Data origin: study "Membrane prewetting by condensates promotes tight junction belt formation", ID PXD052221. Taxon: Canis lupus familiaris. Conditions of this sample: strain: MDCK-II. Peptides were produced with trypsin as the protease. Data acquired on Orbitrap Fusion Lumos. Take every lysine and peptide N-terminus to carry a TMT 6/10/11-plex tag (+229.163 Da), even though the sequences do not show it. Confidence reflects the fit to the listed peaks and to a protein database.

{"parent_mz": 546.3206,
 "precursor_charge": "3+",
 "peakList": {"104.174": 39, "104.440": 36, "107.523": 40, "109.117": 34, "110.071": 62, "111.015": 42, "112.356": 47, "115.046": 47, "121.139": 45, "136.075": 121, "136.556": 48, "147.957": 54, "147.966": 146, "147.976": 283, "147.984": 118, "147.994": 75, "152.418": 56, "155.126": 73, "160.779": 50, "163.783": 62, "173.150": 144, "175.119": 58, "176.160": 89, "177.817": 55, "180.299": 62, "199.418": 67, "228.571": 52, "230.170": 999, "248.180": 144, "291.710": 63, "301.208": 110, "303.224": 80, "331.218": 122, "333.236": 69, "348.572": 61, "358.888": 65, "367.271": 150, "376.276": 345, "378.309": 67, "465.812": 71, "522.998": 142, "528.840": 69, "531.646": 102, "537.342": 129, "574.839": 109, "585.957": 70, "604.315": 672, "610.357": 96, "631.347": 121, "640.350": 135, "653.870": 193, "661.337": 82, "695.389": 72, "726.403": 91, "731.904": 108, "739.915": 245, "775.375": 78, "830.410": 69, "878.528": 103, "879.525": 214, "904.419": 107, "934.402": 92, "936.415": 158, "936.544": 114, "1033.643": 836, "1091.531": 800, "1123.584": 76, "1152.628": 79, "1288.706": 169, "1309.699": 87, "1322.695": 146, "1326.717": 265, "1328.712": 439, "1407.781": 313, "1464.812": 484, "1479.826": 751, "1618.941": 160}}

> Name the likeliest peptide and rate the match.
TSADGNEKK - confident

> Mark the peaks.
230.170 → whole tag
303.224 → a(1)
331.218 → b(1)
367.271 → y(2)²⁺
376.276 → y(1)
574.839 → y(6)²⁺
604.315 → b(4)
610.357 → y(7)²⁺
631.347 → b(8)²⁺
653.870 → y(8)²⁺
661.337 → b(5)
775.375 → b(6)
904.419 → b(7)
1033.643 → y(5)